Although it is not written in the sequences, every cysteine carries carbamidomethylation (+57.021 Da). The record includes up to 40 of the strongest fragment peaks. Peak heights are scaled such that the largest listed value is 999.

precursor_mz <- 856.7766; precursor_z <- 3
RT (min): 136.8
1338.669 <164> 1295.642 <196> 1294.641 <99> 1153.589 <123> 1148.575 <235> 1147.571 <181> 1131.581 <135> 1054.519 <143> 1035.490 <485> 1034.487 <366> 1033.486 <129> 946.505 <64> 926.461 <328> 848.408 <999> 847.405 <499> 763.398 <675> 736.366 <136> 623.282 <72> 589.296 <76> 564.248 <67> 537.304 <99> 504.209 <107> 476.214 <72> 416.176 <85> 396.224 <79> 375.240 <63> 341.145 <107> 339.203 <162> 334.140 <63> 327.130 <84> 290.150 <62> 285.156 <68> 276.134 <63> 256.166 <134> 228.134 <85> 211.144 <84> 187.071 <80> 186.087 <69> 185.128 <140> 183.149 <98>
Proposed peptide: IAAFFGEPIQGVGGAVQYPENYLK, very likely
Modified residues: none | Error: +0.8 ppm | Explained intensity: 46% | Source protein: Alanine--glyoxylate aminotransferase 2, mitochondrial (LOC127370292, A0A8C4HAX1)
Identified fragments: y6+ = 763.398, y7+ = 926.461, y21-NH3++ = 1148.575, y12+ = 1338.669, PIQ internal = 339.203, y8+ = 1054.519, b2+ = 185.128, b7+ = 736.366, b11+ = 1131.581, b3+ = 256.166, y9+ = 1153.589, YPEN internal = 504.209, PEN internal = 341.145, y4+ = 537.304, GAV internal = 228.134, PIQG internal = 396.224, GGA internal = 186.087, QGV internal = 285.156, b9+ = 946.505, FGE internal = 334.140, AAF internal = 290.150

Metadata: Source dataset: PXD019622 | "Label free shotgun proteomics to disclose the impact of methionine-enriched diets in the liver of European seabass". Sample: Dicentrarchus labrax. Recorded for this sample: material: liver; time: 85 days of feeding. Protein digestion was performed with trypsin. MS instrument: Q Exactive.